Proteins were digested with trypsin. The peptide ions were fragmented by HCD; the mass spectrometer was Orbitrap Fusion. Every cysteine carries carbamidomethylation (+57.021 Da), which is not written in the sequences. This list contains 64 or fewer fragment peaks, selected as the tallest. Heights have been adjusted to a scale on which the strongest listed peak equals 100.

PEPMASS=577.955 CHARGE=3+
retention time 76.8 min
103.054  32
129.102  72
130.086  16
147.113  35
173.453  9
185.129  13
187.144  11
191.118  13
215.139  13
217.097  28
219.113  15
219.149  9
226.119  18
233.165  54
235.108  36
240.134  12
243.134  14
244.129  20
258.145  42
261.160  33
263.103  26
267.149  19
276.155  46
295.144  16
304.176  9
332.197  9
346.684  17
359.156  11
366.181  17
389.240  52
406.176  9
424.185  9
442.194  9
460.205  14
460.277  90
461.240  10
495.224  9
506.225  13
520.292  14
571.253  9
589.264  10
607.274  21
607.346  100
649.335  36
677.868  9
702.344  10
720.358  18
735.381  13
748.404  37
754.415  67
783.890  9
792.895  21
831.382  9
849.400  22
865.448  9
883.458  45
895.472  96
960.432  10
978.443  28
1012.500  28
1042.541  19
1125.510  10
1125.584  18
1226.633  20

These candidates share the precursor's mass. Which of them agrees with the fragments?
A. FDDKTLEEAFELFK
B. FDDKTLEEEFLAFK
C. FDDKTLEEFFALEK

(C)
Matched b and y ions: 15 for A, 15 for B and 21 for C.

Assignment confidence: high
Labelled peaks: 147.113 = y1 | 276.155 = y2 | 389.240 = y3 | 460.277 = y4 | 607.346 = y5 | 304.176 = y5^2 | 754.415 = y6 | 883.458 = y7 | 1012.500 = y8 | 1125.584 = y9 | 1226.633 = y10 | 677.868 = y11^2 | 735.381 = y12^2 | 792.895 = y13^2 | 263.103 = b2 | 506.225 = b4 | 607.274 = b5 | 720.358 = b6 | 849.400 = b7 | 978.443 = b8 | 1125.510 = b9 | 129.102 = y1-H2O | 130.086 = y1-NH3 | 258.145 = y2-H2O | 865.448 = y7-H2O | 783.890 = y13-H2O^2 | 589.264 = b5-H2O | 702.344 = b6-H2O | 831.382 = b7-H2O | 960.432 = b8-H2O | 235.108 = a2 | 185.129 = int AL | 187.144 = int TL-CO | 191.118 = int FA-CO | 215.139 = int TL | 219.113 = int FA | 243.134 = int LE | 244.129 = int DK | 267.149 = int FF-CO | 295.144 = int FF | 332.197 = int FAL | 359.156 = int DDK | 366.181 = int FFA | 406.176 = int EFF-H2O | 424.185 = int EFF | 460.205 = int DDKT | 461.240 = int FALE | 495.224 = int EFFA
Likely co-fragmented peptide: IFFVEMLTR (2+), giving 261.160 = b2 | 520.292 = y4 | 649.335 = y5 | 748.404 = y6 | 895.472 = y7 | 1042.541 = y8